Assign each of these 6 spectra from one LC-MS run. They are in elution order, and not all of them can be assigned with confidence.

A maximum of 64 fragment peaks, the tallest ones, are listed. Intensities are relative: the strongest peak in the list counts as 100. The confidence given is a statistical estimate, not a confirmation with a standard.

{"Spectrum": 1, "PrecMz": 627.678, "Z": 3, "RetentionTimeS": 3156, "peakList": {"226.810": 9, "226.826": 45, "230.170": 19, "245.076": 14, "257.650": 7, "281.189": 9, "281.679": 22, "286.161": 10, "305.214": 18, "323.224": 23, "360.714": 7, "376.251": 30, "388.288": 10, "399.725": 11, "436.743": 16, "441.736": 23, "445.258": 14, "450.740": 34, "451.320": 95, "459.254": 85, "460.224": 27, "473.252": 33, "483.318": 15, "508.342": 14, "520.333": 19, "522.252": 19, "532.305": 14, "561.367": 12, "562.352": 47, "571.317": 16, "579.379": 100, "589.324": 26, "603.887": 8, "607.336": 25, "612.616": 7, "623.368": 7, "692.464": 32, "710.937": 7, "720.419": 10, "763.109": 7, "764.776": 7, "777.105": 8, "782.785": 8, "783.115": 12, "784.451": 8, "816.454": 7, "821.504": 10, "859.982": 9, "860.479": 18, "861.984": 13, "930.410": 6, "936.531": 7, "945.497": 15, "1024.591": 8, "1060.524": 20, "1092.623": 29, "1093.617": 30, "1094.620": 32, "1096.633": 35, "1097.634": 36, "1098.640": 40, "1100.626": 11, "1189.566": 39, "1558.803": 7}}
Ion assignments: none
Leading candidate: none found

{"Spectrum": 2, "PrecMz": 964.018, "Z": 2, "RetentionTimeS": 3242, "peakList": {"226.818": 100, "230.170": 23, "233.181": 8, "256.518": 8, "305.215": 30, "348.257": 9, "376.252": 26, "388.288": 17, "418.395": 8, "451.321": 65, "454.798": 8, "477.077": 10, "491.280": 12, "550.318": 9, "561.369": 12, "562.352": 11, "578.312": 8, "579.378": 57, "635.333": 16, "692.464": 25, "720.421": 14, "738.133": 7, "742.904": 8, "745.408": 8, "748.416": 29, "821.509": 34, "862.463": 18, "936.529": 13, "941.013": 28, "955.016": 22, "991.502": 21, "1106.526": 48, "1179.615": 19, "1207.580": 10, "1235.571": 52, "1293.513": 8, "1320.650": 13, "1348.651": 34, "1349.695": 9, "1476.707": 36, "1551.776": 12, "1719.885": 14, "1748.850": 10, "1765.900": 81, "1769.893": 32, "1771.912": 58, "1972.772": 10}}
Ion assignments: 451.321 is y1, 579.378 is y2, 1235.571 is b9, 1106.526 is b8, 1476.707 is b11, 821.509 is y4, 1348.651 is b10, 305.215 is intact tag, 748.416 is b5, 376.252 is b1, 692.464 is y3, 955.016 is p-18^2+, 991.502 is b7, 1179.615 is y7, 862.463 is b6, 635.333 is b4, 720.421 is a5, 936.529 is y5, 491.280 is b2, 1551.776 is y11, 561.369 is y2-18, 562.352 is y2-17, 1207.580 is a9, 550.318 is a3, 348.257 is a1, 578.312 is b3
Leading candidate: [+304.2071]-AS[+27.9949]SGLNEDEIQK[+304.2071] (0.85)
Formula: C69[13C]14H137N17[15N]4O30 | Calculated monoisotopic mass: 1926.0191 Da | Share of listed intensity explained: 58% | Bond coverage: 11 of 11 | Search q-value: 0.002

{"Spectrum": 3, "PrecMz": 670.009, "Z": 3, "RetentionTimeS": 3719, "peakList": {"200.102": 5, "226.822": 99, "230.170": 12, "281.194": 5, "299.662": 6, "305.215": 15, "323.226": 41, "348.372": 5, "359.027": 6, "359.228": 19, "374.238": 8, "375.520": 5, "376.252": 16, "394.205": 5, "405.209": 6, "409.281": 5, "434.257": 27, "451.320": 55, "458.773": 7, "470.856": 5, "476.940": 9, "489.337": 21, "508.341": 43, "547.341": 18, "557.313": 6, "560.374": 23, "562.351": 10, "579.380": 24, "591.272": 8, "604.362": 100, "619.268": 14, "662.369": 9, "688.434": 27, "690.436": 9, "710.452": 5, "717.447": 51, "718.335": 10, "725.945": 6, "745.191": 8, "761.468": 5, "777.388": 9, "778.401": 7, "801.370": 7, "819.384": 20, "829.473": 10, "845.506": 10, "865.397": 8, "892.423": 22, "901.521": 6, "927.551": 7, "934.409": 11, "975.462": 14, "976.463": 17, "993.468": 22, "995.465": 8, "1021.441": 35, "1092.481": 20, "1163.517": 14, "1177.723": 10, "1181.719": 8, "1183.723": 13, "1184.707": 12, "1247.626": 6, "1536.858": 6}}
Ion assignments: 604.362 is b3, 717.447 is b4, 1021.441 is y9, 434.257 is b1, 1092.481 is y10, 819.384 is y7, 547.341 is b2, 305.215 is intact tag, 1163.517 is y11, 619.268 is y5, 934.409 is y8, 718.335 is y6, 845.506 is b5, 801.370 is y7-18
Leading candidate: [+304.2071]-ELGIQAASDTVGET[+27.9949]ER (0.50) / [+304.2071]-ELGIQAASDT[+27.9949]VGETER (0.10)
These differ only in where the modification sits.

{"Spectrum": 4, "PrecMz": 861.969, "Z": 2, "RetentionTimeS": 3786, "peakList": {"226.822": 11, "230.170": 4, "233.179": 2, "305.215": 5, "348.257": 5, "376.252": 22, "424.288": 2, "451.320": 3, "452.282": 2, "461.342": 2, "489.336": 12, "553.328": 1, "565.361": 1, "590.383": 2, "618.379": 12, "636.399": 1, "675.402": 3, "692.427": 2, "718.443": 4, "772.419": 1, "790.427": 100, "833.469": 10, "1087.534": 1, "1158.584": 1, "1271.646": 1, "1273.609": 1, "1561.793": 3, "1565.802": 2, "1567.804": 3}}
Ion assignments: 305.215 is intact tag, 451.320 is y1, 452.282 is b1, 424.288 is a1, 636.399 is y3, 1087.534 is b7, 553.328 is b2, 1271.646 is y9, 565.361 is y2
Leading candidate: [+304.2071]-FTNTS[+27.9949]GFANK[+304.2071] (0.25) / [+304.2071]-FTNT[+27.9949]SGFANK[+304.2071] (0.15)
These differ only in where the modification sits.

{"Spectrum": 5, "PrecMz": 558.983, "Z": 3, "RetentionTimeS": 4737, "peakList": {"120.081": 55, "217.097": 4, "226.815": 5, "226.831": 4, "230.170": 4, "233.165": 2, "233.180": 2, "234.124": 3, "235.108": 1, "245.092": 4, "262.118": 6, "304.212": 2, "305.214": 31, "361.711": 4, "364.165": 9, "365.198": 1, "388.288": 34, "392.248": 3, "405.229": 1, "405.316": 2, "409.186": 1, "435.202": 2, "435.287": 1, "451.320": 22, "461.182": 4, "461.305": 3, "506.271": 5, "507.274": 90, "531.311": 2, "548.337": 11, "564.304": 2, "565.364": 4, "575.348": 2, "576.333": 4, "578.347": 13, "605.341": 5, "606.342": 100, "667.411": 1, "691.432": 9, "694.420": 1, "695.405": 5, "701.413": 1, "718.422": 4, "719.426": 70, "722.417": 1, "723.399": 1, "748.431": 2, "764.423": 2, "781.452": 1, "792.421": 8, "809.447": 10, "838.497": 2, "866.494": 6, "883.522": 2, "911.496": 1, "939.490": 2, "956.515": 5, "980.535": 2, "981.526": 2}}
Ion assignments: 606.342 is b3, 507.274 is b2, 719.426 is b4, 120.081 is Imm-F, 305.214 is intact tag, 451.320 is y1, 578.347 is a3, 548.337 is y2, 809.447 is y4, 691.432 is a4, 792.421 is y4-17, 262.118 is int. FN, 866.494 is b5, 956.515 is y5, 695.405 is y3, 245.092 is int. FN[-17.0265], 217.097 is int. FN[-17.0265]-28, 392.248 is b1, 234.124 is int. FN-28, 939.490 is y5-17, 980.535 is b6, 531.311 is y2-17, 838.497 is a5, 409.186 is int. FNF, 701.413 is b4-18, 405.229 is y4^2+
Leading candidate: [+304.2071]-SDVLFNFN[-17.0265]K[+304.2071] (0.70)

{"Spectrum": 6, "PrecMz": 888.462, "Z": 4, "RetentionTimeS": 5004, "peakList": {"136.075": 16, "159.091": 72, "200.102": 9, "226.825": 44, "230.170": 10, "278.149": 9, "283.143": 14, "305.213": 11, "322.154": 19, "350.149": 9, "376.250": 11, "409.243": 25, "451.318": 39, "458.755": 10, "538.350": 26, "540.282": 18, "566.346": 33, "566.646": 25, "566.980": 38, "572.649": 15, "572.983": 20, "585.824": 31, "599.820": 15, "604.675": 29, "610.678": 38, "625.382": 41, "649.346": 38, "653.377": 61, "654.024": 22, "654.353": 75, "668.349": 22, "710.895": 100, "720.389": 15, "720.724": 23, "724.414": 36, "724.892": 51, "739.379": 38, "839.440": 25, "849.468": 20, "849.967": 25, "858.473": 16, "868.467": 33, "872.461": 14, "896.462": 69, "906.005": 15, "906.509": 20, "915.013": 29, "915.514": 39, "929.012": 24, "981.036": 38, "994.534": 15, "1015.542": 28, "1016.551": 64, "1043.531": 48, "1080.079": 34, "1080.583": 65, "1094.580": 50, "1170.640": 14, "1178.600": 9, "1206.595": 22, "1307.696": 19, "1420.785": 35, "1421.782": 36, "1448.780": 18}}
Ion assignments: 710.895 is b11^2+, 654.353 is b10^2+, 159.091 is Imm-W, 896.462 is y6, 1080.583 is b18^2+ M+1, 653.377 is y3, 1043.531 is y7, 451.318 is y1, 915.514 is b15^2+ M+1, 649.346 is b4, 724.414 is y4, 1421.782 is b11 M+1, 1420.785 is b11, 1080.079 is b18^2+, 585.824 is b9^2+, 915.013 is b15^2+, 538.350 is y2, 849.967 is b14-18^2+ M+1, 839.440 is y5, 409.243 is int. LPPT, 720.724 is b18^3+ M+1, 1206.595 is y8, 654.024 is b16^3+, 906.509 is b15-18^2+ M+1, 849.468 is b14-18^2+, 572.983 is b14^3+ M+1, 322.154 is int. WY-28, 1307.696 is b10, 540.282 is int. PPTLM, 858.473 is b14^2+, 136.075 is Imm-Y, 572.649 is b14^3+, 906.005 is b15-18^2+, 720.389 is b18^3+, 1170.640 is b9, 305.213 is intact tag, 376.250 is b1, 350.149 is int. WY, 200.102 is int. AQ
Leading candidate: [+304.2071]-ATGDIATVHHLPPTLMAQWYFGDAS[+27.9949]SK[+304.2071] (0.45) / [+304.2071]-ATGDIATVHHLPPTLMAQWYFGDASS[+27.9949]K[+304.2071] (0.40)
These differ only in where the modification sits.

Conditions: The protease used was trypsin. For these measurements the instrument was Orbitrap Fusion Lumos.